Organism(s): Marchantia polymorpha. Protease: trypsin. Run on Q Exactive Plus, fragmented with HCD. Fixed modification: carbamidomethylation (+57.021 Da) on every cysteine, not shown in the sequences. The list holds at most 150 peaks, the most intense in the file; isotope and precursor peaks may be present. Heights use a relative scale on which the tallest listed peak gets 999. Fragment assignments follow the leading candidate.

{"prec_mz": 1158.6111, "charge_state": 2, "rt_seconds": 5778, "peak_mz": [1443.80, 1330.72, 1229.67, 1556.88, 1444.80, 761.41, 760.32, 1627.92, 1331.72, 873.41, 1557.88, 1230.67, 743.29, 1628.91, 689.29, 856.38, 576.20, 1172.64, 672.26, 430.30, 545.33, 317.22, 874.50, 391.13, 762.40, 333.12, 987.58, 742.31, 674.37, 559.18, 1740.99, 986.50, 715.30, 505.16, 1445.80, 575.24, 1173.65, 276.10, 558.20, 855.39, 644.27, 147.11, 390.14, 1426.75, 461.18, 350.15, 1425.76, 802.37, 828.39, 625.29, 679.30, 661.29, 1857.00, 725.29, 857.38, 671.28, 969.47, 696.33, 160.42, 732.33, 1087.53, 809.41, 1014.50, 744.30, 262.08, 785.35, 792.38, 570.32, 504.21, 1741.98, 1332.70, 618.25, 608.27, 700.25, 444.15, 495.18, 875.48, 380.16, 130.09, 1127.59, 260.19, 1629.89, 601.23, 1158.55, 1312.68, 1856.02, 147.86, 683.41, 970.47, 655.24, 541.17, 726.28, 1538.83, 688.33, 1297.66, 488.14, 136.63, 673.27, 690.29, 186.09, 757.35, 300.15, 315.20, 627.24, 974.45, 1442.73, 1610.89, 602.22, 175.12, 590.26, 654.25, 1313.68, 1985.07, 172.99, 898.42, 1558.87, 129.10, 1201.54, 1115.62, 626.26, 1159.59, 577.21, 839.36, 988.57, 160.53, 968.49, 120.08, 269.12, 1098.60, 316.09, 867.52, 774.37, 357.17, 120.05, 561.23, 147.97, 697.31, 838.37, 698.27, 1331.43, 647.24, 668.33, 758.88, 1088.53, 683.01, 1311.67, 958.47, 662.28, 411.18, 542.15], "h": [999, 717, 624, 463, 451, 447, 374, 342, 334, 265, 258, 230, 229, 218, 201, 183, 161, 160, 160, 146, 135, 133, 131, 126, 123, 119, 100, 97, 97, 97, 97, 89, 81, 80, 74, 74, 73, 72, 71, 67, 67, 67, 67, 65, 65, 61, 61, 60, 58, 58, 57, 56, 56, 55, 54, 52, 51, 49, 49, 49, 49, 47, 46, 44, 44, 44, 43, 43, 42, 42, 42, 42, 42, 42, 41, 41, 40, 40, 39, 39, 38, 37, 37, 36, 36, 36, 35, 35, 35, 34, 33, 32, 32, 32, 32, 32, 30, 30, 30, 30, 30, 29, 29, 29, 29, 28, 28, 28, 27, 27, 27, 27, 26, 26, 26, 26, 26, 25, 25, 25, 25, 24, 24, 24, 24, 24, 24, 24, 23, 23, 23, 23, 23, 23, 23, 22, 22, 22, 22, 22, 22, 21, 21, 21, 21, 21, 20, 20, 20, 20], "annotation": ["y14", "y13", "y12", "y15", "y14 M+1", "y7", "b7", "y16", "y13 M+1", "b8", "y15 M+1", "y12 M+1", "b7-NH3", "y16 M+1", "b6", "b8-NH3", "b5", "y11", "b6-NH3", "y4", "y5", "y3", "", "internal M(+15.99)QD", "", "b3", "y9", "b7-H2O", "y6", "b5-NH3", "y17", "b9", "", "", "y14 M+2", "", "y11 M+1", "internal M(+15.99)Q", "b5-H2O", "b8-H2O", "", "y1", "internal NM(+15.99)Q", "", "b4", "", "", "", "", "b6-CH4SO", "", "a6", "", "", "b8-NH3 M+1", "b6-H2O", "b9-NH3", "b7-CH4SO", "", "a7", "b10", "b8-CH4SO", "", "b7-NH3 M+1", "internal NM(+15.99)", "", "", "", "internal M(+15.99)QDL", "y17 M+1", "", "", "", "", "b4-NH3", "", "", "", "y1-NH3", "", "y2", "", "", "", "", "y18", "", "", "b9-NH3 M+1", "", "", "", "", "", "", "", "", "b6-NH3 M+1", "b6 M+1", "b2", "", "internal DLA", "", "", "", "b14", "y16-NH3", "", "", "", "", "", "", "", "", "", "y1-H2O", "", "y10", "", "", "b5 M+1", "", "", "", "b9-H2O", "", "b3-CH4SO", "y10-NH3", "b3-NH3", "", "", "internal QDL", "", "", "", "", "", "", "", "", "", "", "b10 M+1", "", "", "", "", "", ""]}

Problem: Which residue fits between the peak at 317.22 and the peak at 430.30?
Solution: With a residue mass of 113.08, leucine or isoleucine (L/I) matches the gap of 113.08.

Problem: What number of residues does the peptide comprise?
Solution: It contains 22 residues.

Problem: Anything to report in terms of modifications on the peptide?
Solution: Yes, it has oxidation on M3.

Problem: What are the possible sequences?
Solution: {"ANM(+15.99)QDLAILTGGQLISEDLGLK": 0.99}

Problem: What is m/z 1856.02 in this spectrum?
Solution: At m/z 1856.02 the ion is y18, which denotes the last 18 residues (DLAILTGGQLISEDLGLK), charge 1+.